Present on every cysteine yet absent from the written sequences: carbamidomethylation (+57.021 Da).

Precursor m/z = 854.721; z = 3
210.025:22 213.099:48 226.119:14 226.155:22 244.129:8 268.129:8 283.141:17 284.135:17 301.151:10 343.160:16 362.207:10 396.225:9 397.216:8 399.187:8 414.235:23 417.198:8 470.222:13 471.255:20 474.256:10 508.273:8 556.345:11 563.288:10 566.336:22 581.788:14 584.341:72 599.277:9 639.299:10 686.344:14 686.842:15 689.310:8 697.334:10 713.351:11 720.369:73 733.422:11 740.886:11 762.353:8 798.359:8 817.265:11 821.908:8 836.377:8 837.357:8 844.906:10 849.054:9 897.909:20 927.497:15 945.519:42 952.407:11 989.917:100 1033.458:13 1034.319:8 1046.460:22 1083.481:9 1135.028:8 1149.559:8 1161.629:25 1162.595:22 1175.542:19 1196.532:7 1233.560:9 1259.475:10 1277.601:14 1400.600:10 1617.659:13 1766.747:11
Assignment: AVGDKLPECEADDGCPKPPEIAHG [90%]
PTMs: only the fixed ones; Elemental formula: C107H168N30O39S2; Monoisotopic mass: 2561.1526 Da; Share of listed intensity explained: 60%; Bond coverage: 11 of 23; Protein: Haptoglobin (HP, P00738); Location: 78-101; Protein's organism: Homo sapiens; Residues the ladder does not order: A1-V2, G3-D4, P7-D12, G14-C15, P16-K17, P18-E20, H23-G24
Fragment ions: 989.917 [y18++] | 720.369 [y7] | 584.341 [b6] | 213.099 [y2] | 945.519 [y9] | 414.235 [int GDKL] | 1046.460 [y19++] | 566.336 [b6-H2O] | 226.155 [int PK] | 471.255 [b5] | 1175.542 [b22++] | 284.135 [y3] | 343.160 [b4] | 927.497 [y9-H2O] | 581.788 [y11++] | 1277.601 [y12] | 1617.659 [b15] | 556.345 [a6] | 301.151 [int GDK] | 1400.600 [b13] | 639.299 [y12++] | 849.054 [prec-NH3+++] | 1083.481 [b20++] | 397.216 [y4] | 244.129 [int DK] | 1196.532 [y22++]

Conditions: Sample source (organism): Homo sapiens. Fragmentation | HCD.